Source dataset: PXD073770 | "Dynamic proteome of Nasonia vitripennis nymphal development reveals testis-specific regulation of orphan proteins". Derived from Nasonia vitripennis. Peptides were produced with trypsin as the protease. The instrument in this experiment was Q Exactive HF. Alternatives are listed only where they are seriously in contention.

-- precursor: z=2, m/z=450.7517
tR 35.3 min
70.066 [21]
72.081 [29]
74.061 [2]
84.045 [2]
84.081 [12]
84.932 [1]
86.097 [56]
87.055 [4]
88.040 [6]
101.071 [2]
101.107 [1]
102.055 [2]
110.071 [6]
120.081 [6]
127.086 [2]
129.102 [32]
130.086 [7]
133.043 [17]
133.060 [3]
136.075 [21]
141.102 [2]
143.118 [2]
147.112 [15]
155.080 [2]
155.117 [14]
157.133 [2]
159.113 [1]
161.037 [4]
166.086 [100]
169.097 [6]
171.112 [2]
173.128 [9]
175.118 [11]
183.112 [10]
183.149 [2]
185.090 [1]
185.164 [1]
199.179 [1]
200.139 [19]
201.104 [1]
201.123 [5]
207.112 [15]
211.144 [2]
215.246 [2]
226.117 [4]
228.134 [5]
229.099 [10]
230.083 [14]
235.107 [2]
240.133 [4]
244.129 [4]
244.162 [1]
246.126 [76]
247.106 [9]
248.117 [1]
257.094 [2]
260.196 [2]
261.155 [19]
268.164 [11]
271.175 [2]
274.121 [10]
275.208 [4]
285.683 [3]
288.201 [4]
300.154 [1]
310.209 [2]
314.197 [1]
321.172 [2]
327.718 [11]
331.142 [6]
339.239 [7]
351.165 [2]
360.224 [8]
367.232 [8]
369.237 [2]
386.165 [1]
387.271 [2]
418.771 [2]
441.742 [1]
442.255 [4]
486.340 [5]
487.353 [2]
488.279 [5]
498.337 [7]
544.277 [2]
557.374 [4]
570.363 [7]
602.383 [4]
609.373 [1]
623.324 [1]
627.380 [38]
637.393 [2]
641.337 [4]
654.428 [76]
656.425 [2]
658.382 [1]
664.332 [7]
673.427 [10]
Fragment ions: 147.112 y1 +K | 261.155 y2 +N | 360.224 y3 +V | 570.363 y5 +PL | 285.683 y5++ | 627.380 y6 +G | 314.197 y6++ | 274.121 b2 +C(+57.02)L | 331.142 b3 +G | 129.102 y1-H2O | 130.086 y1-NH3 | 244.129 y2-NH3 | 133.043 a1 | 246.126 a2 | 441.742 parent-H2O++ | 268.164 int LGP | 310.209 int PLV | 367.232 int GPLV | 70.066 imm(P) | 72.081 imm(V) | 84.081 imm(K-NH3) | 86.097 imm(L/I) | 87.055 imm(N) | 101.107 imm(K)
Proposed peptide: C(+57.02)LGPLVNK
Confidence in the match: very strong, 99%
Mods: carbamidomethylation on C1
Theoretical neutral mass: 899.4899 Da
Mass error: -1.1 ppm
Protein match: TATA-binding protein interacting (TIP20) domain-containing protein (A0A7M7G789)
Neutral mass: 899.489 Da
Probable second peptide in the scan: VM(+15.99)PAVVIR [z=2] - 175.118 y1 | 288.201 y2 | 387.271 y3 | 486.340 y4 | 557.374 y5 | 654.428 y6